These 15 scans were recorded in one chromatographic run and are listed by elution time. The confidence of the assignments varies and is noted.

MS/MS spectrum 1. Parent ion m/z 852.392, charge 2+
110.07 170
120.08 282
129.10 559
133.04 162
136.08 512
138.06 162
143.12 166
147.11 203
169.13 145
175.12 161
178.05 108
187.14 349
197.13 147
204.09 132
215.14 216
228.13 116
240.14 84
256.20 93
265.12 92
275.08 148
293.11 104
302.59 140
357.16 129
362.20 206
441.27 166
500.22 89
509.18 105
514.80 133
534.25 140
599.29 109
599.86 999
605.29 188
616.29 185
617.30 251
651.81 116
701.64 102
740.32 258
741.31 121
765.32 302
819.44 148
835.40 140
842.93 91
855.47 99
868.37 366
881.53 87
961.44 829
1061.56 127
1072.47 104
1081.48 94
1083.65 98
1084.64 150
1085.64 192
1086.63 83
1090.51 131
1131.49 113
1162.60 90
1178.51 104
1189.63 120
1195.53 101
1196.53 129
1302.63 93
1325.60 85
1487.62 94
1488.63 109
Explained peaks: 120.08 is immonium F | 133.04 is immonium C(cam) | 136.08 is immonium Y | 175.12 is y1 | 187.14 is a2 | 197.13 is b2-H2O | 215.14 is b2 | 740.32 is y6 | 868.37 is y7 | 1081.48 is y9 | 1195.53 is y10 | 1196.53 is y10 isotope
Peptide call: TIYENNVQSFC[+57.0215]NGR with an M+2 precursor
Reliability: 85%
Other contenders: other, 15%
Bonds covered: 6 of 13; Measured neutral mass: 1702.769 Da (M+2 peak)

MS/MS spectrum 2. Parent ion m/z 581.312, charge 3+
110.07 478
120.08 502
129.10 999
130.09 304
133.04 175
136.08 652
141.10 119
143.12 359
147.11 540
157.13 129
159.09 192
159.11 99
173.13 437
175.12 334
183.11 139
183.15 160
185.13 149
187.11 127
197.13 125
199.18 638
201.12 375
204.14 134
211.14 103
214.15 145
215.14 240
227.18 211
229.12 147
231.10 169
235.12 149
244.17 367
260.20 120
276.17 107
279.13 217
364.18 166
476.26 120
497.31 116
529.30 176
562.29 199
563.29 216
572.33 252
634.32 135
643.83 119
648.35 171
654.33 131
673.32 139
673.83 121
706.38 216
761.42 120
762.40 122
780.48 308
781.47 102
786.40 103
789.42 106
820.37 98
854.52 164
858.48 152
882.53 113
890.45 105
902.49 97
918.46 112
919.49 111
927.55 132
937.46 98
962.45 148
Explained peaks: 129.10 is y1-H2O | 130.09 is y1-NH3 | 136.08 is immonium Y | 147.11 is y1 | 187.11 is y2-NH3 | 201.12 is a2 | 204.14 is y2 | 229.12 is b2 | 497.31 is y5 | 562.29 is y11++ | 643.83 is y12++
Peptide call: EVIIYPDDGNKPPVGK with an M+1 precursor
Reliability: 75%
Other contenders: other, 25%
Measured neutral mass: 1740.914 Da (M+1 peak)

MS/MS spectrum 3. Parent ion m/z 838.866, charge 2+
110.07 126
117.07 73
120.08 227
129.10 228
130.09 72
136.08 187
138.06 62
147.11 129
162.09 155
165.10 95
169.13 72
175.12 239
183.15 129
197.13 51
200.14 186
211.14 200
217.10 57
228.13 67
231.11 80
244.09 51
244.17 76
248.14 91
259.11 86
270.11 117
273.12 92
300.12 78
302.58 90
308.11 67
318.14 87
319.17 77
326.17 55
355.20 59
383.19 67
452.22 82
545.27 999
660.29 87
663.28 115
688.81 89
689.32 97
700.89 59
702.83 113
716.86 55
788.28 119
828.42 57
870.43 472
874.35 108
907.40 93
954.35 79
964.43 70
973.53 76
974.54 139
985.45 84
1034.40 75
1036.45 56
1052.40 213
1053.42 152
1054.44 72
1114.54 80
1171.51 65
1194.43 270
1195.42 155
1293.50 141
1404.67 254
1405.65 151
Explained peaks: 120.08 is immonium F | 175.12 is y1 | 248.14 is a2 | 259.11 is b2-NH3 | 319.17 is y3 | 326.17 is internal DPL | 545.27 is y5 | 660.29 is y6 | 788.28 is b7-H2O | 870.43 is y8 | 985.45 is y9 | 1171.51 is y11
Peptide call: QFDNGEDPLDPESGR with an M+1 precursor
Reliability: 99%
Bonds covered: 7 of 14; Measured neutral mass: 1675.717 Da (M+1 peak)

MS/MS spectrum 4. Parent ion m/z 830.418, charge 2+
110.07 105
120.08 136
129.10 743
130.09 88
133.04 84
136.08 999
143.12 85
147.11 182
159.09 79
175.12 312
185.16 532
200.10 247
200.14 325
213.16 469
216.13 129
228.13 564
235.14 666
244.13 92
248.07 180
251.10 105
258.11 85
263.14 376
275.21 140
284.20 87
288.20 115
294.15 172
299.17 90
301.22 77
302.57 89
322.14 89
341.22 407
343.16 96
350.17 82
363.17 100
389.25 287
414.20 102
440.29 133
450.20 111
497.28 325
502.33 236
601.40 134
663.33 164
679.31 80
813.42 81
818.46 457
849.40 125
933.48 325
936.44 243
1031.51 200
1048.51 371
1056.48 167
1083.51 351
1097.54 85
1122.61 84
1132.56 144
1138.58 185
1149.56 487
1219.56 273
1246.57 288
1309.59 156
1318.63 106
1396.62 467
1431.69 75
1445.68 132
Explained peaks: 120.08 is immonium F | 129.10 is y1-H2O | 130.09 is y1-NH3 | 136.08 is immonium Y | 147.11 is y1 | 159.09 is immonium W | 185.16 is a2 | 213.16 is b2 | 275.21 is y2 | 284.20 is b3 | 299.17 is internal VAQ | 363.17 is internal AQY | 663.33 is y6 | 679.31 is y11-NH3++ | 849.40 is y7 | 936.44 is y8 | 1083.51 is y9 | 1246.57 is y10 | 1445.68 is y12
Peptide call: LVAQYFSWSGEDKK with an M+2 precursor
Reliability: 99%
Bonds covered: 9 of 13; Measured neutral mass: 1658.821 Da (M+2 peak)

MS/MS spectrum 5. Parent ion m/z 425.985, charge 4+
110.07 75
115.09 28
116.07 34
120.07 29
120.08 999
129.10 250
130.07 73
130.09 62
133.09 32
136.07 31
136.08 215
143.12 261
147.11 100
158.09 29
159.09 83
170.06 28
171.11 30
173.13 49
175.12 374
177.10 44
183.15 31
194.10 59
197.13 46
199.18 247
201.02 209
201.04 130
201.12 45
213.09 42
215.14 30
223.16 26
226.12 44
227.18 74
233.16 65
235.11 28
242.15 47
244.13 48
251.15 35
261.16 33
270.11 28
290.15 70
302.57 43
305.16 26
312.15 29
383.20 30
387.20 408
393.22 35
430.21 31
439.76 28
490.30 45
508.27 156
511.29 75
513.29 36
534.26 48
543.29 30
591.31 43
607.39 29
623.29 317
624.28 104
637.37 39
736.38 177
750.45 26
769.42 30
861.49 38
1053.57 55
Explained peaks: 120.08 is immonium F | 158.09 is y1-NH3 | 159.09 is immonium W | 175.12 is y1 | 194.10 is y3++ | 226.12 is b2-H2O | 244.13 is b2 | 270.11 is internal PDG | 290.15 is y2 | 383.20 is internal PDGL | 387.20 is y3 | 430.21 is b3 | 534.26 is y4 | 543.29 is b4 | 1053.57 is b9
Peptide call: DKWLKPDGLLFPDR with an M+1 precursor
Reliability: 99%
Bonds covered: 8 of 13; Measured neutral mass: 1699.911 Da (M+1 peak)

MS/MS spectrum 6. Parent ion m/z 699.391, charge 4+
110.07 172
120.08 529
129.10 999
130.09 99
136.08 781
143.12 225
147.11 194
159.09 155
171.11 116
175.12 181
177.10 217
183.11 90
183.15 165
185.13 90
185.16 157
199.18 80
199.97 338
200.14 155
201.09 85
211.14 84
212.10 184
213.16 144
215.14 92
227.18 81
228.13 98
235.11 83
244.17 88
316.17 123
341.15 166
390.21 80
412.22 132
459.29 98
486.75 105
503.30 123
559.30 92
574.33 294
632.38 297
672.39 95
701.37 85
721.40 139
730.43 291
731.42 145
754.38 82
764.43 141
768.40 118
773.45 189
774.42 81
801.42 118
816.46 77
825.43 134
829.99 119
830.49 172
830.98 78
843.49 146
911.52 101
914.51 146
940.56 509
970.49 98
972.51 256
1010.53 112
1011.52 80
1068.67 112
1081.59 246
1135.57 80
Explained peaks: 120.08 is immonium F | 136.08 is immonium Y | 143.12 is internal AV-CO | 171.11 is internal AV | 175.12 is y1 | 183.11 is b2-NH3 | 183.15 is internal PL-CO | 185.13 is internal LA | 200.14 is b2 | 211.14 is internal PL | 212.10 is internal PN | 215.14 is internal LT | 228.13 is internal GVA | 235.11 is internal FS | 341.15 is internal PNE | 390.21 is y3 | 486.75 is b9++ | 503.30 is y4 | 559.30 is b10-H2O++ | 574.33 is y5 | 632.38 is b6 | 721.40 is y19+++ | 730.43 is y7 | 764.43 is b21+++ | 773.45 is y14++ | 829.99 is y15++ | 830.49 is y15++ isotope | 843.49 is b8 | 911.52 is y16++ | 940.56 is y9 | 972.51 is b9 | 1068.67 is y10 | 1081.59 is y19++ | 1135.57 is b10
Peptide call: KAVFSVPNEYLADKYKPLGVALTNR with an M+1 precursor
Reliability: 99%
Bonds covered: 13 of 24; Measured neutral mass: 2793.535 Da (M+1 peak)

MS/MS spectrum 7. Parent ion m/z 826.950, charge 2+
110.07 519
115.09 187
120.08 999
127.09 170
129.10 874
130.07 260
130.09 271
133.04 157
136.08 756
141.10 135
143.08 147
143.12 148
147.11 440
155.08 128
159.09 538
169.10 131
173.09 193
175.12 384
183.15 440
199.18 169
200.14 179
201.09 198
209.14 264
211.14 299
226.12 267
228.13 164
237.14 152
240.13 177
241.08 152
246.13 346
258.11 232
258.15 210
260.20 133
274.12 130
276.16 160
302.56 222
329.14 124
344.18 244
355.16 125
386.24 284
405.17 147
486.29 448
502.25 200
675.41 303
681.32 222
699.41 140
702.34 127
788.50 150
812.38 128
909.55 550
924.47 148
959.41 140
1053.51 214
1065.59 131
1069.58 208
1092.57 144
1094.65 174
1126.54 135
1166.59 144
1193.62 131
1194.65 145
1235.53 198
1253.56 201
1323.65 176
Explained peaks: 110.07 is immonium H | 120.08 is immonium F | 129.10 is y1-H2O | 130.09 is y1-NH3 | 133.04 is immonium C(cam) | 147.11 is y1 | 258.15 is y2-H2O | 276.16 is y2 | 486.29 is y4 | 1053.51 is b9 | 1094.65 is y10 | 1166.59 is b10
Peptide call: IFC[+57.0215]HPDVALLPLEK with an M+1 precursor
Reliability: 65%
Other contenders: other, 35%
Measured neutral mass: 1651.885 Da (M+1 peak)

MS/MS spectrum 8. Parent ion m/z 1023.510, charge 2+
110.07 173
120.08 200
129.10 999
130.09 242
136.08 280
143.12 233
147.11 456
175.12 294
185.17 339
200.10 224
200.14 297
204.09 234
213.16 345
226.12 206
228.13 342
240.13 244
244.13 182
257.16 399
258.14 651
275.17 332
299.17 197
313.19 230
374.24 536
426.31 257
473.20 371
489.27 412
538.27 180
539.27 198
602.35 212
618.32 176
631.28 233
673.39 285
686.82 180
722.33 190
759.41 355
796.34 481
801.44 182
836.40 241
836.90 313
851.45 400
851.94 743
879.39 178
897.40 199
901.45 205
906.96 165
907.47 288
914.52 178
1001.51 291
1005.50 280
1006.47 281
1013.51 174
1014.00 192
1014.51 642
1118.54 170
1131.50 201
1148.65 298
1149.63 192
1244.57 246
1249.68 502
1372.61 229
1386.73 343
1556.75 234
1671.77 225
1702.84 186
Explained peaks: 110.07 is immonium H | 120.08 is immonium F | 129.10 is y1-H2O | 130.09 is y1-NH3 | 147.11 is y1 | 200.10 is internal QA | 200.14 is internal VQ-CO | 226.12 is b2-H2O | 228.13 is internal VQ | 244.13 is b2 | 257.16 is y2-H2O | 258.14 is y2-NH3 | 275.17 is y2 | 313.19 is internal LQA | 374.24 is y3 | 473.20 is b4 | 489.27 is y4 | 602.35 is y5 | 673.39 is y6 | 686.82 is b11++ | 722.33 is b12++ | 796.34 is b6 | 801.44 is y7 | 836.40 is b14++ | 836.90 is b14++ isotope | 897.40 is b7 | 901.45 is y15++ | 914.52 is y8 | 1014.00 is precursor-H2O++ | 1014.51 is precursor-NH3++ | 1131.50 is b9 | 1148.65 is y10 | 1244.57 is b10 | 1249.68 is y11 | 1372.61 is b11 | 1386.73 is y12 | 1556.75 is b13 | 1671.77 is b14
Peptide call: DKNDWHTSFLQALDVQK with an M+1 precursor
Reliability: 99%
Bonds covered: 13 of 16; Measured neutral mass: 2045.005 Da (M+1 peak)

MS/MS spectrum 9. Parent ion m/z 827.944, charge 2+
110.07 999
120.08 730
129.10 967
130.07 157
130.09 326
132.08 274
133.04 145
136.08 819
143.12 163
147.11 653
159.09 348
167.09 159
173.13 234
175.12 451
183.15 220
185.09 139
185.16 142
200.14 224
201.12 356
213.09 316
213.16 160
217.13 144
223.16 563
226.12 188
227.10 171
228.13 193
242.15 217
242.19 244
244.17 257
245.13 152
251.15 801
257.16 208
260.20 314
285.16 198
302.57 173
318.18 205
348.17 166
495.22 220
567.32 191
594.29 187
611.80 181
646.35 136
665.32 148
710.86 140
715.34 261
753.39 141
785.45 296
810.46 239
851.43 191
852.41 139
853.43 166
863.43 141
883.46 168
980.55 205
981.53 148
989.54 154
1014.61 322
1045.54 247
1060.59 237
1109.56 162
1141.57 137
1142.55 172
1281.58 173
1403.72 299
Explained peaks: 110.07 is immonium H | 129.10 is y1-H2O | 130.09 is y1-NH3 | 147.11 is y1 | 223.16 is a2 | 242.19 is y2-H2O | 251.15 is b2 | 260.20 is y2 | 348.17 is b3-H2O | 495.22 is b4 | 594.29 is b5 | 665.32 is b6 | 989.54 is y9 | 1060.59 is y10 | 1281.58 is b12 | 1403.72 is y13
Peptide call: HLDEVASASLEELIK with an M+1 precursor
Reliability: 99%
Bonds covered: 7 of 14; Measured neutral mass: 1653.873 Da (M+1 peak)

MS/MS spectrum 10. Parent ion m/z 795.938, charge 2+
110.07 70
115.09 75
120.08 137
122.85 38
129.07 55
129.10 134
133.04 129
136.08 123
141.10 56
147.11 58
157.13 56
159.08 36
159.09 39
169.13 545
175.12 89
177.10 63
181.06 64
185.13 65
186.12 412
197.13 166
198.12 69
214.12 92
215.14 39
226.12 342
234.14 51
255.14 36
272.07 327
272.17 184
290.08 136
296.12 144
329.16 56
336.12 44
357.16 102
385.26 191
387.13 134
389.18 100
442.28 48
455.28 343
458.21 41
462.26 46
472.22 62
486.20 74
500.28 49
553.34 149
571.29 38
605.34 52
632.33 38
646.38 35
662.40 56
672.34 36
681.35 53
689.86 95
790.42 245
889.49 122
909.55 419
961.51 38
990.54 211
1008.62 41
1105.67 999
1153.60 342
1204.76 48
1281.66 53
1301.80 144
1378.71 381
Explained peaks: 129.10 is y1-H2O | 147.11 is y1 | 157.13 is a2 | 185.13 is b2 | 234.14 is y2 | 462.26 is y4 | 646.38 is y6 | 961.51 is y9
Peptide call: LASAGDLDSLAIIDSK with an M+2 precursor
Reliability: 40%
Other contenders: other, 60%
Measured neutral mass: 1589.861 Da (M+2 peak)

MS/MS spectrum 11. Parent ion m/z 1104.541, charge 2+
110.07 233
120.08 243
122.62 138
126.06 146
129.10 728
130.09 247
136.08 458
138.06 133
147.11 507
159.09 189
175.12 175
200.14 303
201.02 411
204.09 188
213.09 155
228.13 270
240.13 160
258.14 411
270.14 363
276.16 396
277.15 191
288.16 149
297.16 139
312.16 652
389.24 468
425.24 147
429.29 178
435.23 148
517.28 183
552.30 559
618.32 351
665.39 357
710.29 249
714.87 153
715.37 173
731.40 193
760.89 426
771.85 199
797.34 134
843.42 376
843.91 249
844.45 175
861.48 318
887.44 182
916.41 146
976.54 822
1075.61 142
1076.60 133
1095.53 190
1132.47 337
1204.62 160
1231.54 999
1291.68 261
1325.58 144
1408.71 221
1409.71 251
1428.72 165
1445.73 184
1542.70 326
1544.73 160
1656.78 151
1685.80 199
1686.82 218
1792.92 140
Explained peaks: 110.07 is immonium H | 120.08 is immonium F | 129.10 is y1-H2O | 130.09 is y1-NH3 | 136.08 is immonium Y | 147.11 is y1 | 258.14 is y2-H2O | 270.14 is b3-H2O | 276.16 is y2 | 277.15 is internal IY | 288.16 is b3 | 312.16 is internal PVD | 389.24 is y3 | 425.24 is internal EVPV | 435.23 is b4 | 552.30 is y4 | 665.39 is y5 | 710.29 is internal PC[+57.0215]HSEV | 714.87 is y12++ | 715.37 is y12++ isotope | 771.85 is b14++ | 843.42 is y14++ | 861.48 is y7-H2O | 916.41 is b8 | 976.54 is y8 | 1075.61 is y9 | 1095.53 is precursor-NH3++ | 1132.47 is b10 | 1231.54 is b11 | 1291.68 is y11 | 1428.72 is y12 | 1542.70 is b14 | 1685.80 is y14
Peptide call: SSLFSPC[+57.0215]HSEVPVDIYLEK with an M+1 precursor
Reliability: 99%
Bonds covered: 12 of 18; Measured neutral mass: 2207.067 Da (M+1 peak)

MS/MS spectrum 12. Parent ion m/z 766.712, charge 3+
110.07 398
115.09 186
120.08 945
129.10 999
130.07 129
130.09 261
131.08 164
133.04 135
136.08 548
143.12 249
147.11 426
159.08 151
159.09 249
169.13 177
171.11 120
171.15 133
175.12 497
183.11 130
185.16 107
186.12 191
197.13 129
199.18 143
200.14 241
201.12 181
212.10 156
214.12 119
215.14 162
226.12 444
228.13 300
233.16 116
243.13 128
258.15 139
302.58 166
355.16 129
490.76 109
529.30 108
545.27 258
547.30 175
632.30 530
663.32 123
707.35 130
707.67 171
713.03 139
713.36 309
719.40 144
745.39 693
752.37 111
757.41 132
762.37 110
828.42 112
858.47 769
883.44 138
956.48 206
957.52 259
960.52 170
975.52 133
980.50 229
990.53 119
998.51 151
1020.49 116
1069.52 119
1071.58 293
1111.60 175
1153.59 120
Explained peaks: 120.08 is immonium F | 129.10 is y1-H2O | 130.07 is y2-NH3++ | 130.09 is y1-NH3 | 131.08 is a2 | 136.08 is immonium Y | 147.11 is y1 | 159.08 is b2 | 228.13 is a3 | 258.15 is y2-H2O | 355.16 is internal PQE | 883.44 is y14-NH3++ | 956.48 is y15++ | 1020.49 is y16++
Peptide call: SAPQEQVDEIVERYDFLEK with an M+3 precursor
Reliability: 60%
Other contenders: other, 40%
Measured neutral mass: 2297.114 Da (M+3 peak)

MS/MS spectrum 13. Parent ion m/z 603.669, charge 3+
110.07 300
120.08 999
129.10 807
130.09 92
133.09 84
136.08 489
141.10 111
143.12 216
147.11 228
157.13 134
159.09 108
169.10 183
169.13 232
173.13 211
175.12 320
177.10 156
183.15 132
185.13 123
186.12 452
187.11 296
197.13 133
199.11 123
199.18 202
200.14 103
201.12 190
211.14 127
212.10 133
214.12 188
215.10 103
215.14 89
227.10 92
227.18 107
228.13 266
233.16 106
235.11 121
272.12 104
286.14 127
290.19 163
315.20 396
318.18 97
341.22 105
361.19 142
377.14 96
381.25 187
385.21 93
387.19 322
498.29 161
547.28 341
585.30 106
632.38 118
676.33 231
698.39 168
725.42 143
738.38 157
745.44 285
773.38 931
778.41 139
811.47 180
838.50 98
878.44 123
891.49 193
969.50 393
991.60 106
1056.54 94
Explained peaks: 175.12 is y1 | 187.11 is a2 | 215.10 is b2 | 272.12 is b3 | 286.14 is internal DGI | 341.22 is internal LVQ | 385.21 is b4 | 387.19 is y7++ | 498.29 is b5 | 547.28 is y5 | 676.33 is y6 | 725.42 is b7 | 773.38 is y7 | 838.50 is b8 | 969.50 is y9
Peptide call: VDGILVQLPVPEGVSER with an M+2 precursor
Reliability: 90%
Bonds covered: 10 of 16; Measured neutral mass: 1807.985 Da (M+2 peak)

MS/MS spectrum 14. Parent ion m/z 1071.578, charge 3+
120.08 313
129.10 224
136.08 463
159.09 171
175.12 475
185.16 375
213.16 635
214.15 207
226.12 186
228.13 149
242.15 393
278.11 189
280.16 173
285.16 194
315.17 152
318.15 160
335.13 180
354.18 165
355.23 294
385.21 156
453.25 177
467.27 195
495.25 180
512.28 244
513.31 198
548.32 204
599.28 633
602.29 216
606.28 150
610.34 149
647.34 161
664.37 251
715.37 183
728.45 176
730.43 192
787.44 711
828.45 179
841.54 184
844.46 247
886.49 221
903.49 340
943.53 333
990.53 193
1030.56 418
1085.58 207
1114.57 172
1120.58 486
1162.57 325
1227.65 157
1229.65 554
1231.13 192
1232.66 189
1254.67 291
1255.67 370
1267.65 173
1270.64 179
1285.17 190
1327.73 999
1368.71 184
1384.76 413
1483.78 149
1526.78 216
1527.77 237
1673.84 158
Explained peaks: 120.08 is immonium F | 175.12 is y1 | 185.16 is a2 | 213.16 is b2 | 315.17 is internal SNL | 355.23 is internal QLL | 453.25 is internal NLQP | 513.31 is b5 | 664.37 is y12-H2O++ | 728.45 is y7 | 990.53 is b18++ | 1085.58 is y10 | 1229.65 is y22++ | 1232.66 is y11 | 1285.17 is y23-NH3++ | 1327.73 is y12-H2O | 1483.78 is b27++
Peptide call: IVVSNLQPTVTQDDVKELFEDIGQLLAAR with an M+1 precursor
Reliability: 80%
Other contenders: other, 20%
Measured neutral mass: 3211.712 Da (M+1 peak)

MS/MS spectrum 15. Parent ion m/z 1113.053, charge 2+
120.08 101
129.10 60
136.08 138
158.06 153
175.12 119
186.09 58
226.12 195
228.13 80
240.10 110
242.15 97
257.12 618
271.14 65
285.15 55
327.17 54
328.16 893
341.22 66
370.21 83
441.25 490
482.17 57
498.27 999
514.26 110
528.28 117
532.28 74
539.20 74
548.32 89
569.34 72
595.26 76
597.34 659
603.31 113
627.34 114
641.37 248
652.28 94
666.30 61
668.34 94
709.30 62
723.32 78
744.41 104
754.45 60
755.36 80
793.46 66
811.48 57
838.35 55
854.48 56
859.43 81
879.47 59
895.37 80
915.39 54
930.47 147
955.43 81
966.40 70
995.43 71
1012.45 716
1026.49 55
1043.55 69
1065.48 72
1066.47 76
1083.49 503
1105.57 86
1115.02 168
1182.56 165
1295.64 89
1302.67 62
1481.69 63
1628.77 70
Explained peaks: nothing assigned
Peptide call: unassigned
Measured neutral mass: 2224.091 Da

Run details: Origin (species): Tenebrio molitor. Recorded for this sample: material: ovary; time: 1 days post-eclosion. Proteolysis was carried out with trypsin. For these measurements the instrument was Q Exactive HF and fragmentation was done by HCD.